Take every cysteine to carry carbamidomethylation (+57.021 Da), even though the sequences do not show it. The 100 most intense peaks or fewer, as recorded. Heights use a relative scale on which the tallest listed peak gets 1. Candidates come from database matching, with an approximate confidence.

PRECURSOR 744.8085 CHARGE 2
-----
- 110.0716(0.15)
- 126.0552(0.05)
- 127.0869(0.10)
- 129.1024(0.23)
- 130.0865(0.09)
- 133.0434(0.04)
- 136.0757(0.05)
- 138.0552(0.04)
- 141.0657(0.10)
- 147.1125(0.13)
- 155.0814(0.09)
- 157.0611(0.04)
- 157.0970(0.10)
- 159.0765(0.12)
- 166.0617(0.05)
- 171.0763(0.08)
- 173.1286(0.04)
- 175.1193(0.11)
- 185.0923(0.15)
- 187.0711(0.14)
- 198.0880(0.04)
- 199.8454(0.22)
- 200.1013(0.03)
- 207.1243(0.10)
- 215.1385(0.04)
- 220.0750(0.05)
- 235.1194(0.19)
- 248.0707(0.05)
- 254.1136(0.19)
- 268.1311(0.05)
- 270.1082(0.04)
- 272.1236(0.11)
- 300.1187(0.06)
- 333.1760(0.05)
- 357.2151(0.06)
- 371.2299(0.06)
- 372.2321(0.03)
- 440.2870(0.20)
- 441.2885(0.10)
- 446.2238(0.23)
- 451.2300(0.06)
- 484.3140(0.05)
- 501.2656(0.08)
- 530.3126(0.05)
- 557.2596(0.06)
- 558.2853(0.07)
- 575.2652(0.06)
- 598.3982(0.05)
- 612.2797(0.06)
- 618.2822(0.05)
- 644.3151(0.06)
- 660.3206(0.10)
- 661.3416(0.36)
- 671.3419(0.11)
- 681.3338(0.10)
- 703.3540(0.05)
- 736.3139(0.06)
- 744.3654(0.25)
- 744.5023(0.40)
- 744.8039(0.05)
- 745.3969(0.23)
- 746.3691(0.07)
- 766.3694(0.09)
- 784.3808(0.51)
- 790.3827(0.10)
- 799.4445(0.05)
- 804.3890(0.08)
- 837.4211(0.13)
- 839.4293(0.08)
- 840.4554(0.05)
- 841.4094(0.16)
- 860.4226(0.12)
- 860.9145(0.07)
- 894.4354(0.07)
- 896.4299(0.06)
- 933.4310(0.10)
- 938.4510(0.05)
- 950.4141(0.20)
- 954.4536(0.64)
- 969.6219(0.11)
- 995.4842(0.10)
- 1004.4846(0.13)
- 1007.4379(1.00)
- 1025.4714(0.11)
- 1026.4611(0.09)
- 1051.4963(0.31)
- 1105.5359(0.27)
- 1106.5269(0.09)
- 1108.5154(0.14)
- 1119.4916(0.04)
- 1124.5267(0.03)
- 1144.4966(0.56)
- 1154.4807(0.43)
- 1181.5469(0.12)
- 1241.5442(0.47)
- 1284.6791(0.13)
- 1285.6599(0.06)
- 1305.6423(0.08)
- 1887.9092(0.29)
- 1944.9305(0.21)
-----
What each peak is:
y1 +R	175.1193
y5	661.3416
y6 +E	790.3827
y7 +C	950.4141
y8 +G	1007.4379
y9 +H	1144.4966
y10 +P	1241.5442
b2 +CS	248.0707
y5-NH3	644.3151
y10-H2O 2+	612.2797
a1	133.0434
a2	220.0750
immonium H	110.0716
Top candidate: CSPHGCEPNQFR, probability 0.99
Modifications: only the fixed ones; Chemical formula: C60H89N21O20S2; Bonds covered: 7 of 11; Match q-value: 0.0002; From protein: Basement membrane-specific heparan sulfate proteoglycan core protein isoform X32 (LOC409722, A0A7M7MMJ1); Residues: 978-989; Organism: Apis mellifera

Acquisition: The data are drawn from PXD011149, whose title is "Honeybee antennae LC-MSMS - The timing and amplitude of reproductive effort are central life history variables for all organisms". The sample originates from Apis mellifera. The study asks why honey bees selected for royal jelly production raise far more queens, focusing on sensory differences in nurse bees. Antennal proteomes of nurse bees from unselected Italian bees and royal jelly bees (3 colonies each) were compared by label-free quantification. Protein digestion was performed with trypsin. Spectra from Q Exactive.